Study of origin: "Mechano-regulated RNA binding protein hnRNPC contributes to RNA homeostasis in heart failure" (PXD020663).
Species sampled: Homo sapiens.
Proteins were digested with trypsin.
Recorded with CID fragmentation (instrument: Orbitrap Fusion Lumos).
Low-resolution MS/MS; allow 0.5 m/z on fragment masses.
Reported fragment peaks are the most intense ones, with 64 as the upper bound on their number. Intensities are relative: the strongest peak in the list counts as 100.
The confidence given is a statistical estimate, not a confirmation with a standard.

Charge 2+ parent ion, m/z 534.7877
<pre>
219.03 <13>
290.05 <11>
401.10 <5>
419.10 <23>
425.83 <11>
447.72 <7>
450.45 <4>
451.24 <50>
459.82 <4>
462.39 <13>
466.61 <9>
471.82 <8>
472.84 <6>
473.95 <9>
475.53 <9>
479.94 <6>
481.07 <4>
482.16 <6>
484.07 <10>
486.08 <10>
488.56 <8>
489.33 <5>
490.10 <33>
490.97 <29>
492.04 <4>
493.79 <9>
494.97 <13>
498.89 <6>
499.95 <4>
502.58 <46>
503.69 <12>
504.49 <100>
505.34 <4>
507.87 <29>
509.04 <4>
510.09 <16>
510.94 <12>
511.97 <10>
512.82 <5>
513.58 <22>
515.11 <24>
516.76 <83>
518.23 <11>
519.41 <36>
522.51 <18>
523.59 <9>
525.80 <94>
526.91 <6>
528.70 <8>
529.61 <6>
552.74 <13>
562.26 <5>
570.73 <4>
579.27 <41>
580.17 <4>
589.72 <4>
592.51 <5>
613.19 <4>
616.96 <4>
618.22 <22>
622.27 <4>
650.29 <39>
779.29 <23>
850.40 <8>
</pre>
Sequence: M(ox)AAEAQK(tmtpro)
Match confidence: 0.98
Mass error: +0.2 ppm
Intensity explained: 36%
Cleavages seen: 5 of 6
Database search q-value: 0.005
Assignments: 219.03 b(2) | 290.05 b(3) | 401.10 b(4)-H2O | 419.10 b(4) | 425.83 y(5)^2+ | 451.24 y(1) | 490.10 b(5) | 525.80 precursor-H2O^2+ | 562.26 y(2)-NH3 | 579.27 y(2) | 580.17 y(2) isotope | 618.22 b(6) | 650.29 y(3) | 779.29 y(4) | 850.40 y(5)